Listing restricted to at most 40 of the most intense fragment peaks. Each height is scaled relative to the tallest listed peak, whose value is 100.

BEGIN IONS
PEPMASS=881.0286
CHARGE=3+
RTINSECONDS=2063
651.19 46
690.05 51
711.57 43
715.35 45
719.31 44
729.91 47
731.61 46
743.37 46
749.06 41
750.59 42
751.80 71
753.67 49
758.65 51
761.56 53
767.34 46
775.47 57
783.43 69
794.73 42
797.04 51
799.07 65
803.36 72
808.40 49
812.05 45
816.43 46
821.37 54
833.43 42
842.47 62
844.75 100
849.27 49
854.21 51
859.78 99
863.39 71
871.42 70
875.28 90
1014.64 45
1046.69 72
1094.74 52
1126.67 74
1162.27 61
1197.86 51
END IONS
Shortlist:
1. C(cam)SAAC(cam)C(cam)EDGKASM(ox)QQVHQC(cam)IER (90%)
Modifications: carbamidomethylation on C1, carbamidomethylation on C5, carbamidomethylation on C6, oxidation on M13 and carbamidomethylation on C19 | Calculated mass: 2640.0607 Da | Mass error: +1.2 ppm | From protein: Protein FAM136A (FAM136A, A0ABM5EQ42) | Species: Pogona vitticeps | Order taken from the database: C1-A3, C6-D8, G9-K10, A11-V16, H17-R22
What each peak is:
ion	m/z
y(6)	842.47
y(12)++	751.80
y(14)++	844.75
y(17)++	1046.69
y(18)++	1126.67
y(19)++	1162.27
y(20)++ or y(9)	1197.86
precursor-H2O+++	875.28

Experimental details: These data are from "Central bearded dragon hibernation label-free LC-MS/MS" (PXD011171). Sampled organism(s): Pogona vitticeps. The peptides come from proteins digested with trypsin. The instrument was Orbitrap Fusion Lumos. Fragments were measured at unit resolution, so match them within 0.5 m/z.